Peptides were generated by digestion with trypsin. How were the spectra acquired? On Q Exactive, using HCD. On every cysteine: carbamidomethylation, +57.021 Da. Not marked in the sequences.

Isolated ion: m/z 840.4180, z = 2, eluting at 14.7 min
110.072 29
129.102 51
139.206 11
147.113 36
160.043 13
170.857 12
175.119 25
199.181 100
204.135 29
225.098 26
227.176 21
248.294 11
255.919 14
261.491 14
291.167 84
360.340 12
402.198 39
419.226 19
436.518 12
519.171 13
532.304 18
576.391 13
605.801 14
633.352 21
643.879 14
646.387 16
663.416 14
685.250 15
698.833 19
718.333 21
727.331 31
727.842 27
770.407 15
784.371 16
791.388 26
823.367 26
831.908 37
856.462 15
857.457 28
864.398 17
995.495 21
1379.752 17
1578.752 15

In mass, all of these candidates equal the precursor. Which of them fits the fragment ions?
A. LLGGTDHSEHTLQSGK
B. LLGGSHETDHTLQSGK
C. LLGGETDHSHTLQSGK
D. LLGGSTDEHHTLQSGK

Chosen: C (LLGGETDHSHTLQSGK). Tally of matched b and y ions: 10 for A, 10 for B, 12 for C and 10 for D.

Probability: 99%
Peak assignments: {"199.181": "a2+", "291.167": "y3+", "129.102": "y1-H2O+", "402.198": "y4-NH3+", "831.908": "precursor-NH3++", "147.113": "y1+", "727.331": "y14++", "204.135": "y2+", "110.072": "Imm-H", "857.457": "y8+", "225.098": "int(HS)", "227.176": "b2+", "633.352": "y6+", "718.333": "y14-H2O++", "698.833": "y13++", "419.226": "y4+", "532.304": "y5+", "770.407": "y7+", "605.801": "y11++"}